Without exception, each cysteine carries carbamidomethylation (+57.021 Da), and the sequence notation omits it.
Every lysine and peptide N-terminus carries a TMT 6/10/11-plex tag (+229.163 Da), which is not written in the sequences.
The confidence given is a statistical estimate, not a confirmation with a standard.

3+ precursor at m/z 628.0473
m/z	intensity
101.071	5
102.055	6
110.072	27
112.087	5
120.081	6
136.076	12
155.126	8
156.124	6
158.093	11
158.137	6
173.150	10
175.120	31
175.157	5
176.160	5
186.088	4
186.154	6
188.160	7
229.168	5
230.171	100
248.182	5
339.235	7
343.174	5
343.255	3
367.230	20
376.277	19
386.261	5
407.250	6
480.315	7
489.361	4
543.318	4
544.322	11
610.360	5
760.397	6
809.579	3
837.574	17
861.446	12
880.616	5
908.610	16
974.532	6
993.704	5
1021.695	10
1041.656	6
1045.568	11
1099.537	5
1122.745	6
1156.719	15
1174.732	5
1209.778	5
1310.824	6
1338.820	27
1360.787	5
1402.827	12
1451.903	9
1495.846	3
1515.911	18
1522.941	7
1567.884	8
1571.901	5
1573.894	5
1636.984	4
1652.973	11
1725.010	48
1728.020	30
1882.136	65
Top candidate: HLKALTSELANAR - 0.99
Mods: only the fixed ones
Molecular formula: C77[13C]8H146N22[15N]2O23
Error: -0.1 ppm
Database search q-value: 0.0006
Protein: Moesin (MSN, P26038)
Location: 521-533
Species: Homo sapiens
Precursor neutral mass: 1881.120 Da
Residues whose order the peaks leave open: none
Marked peaks: 230.171 whole tag; 1882.136 prec+; 175.120 y1+; 1338.820 b8+; 110.072 immonium H; 367.230 b1+; 1515.911 y12+; 837.574 b3+; 908.610 b4+; 1402.827 y11+; 861.446 y8+; 158.093 y1-NH3+; 1045.568 y10+; 544.322 y5+; 1021.695 b5+; 1451.903 b9+; 339.235 a1+; 480.315 b2+; 1522.941 b10+; 974.532 y9+; 102.055 immonium E; 1310.824 a8+; 760.397 y7+; 1122.745 b6+; 880.616 a4+; 1209.778 b7+; 343.174 y3-NH3+; 993.704 a5+; 112.087 immonium R-NH3; 1636.984 b11+; 809.579 a3+

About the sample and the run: Species of origin: Homo sapiens. Conditions of this sample: strain: iPSC line with NKX2-1 GFP and SFTPC tdTomato reporters; material: iPSC-derived alveolar epithelial type 2 cells; genotype: doxycycline-inducible KRAS G12D in AAVS1; extract: whole proteome; tmt mix: doxycycline vs vehicle. Digest: trypsin. MS/MS acquired on Q Exactive HF-X. Multiply charged fragments may be listed at their singly charged m/z, since the data were charge-deconvoluted.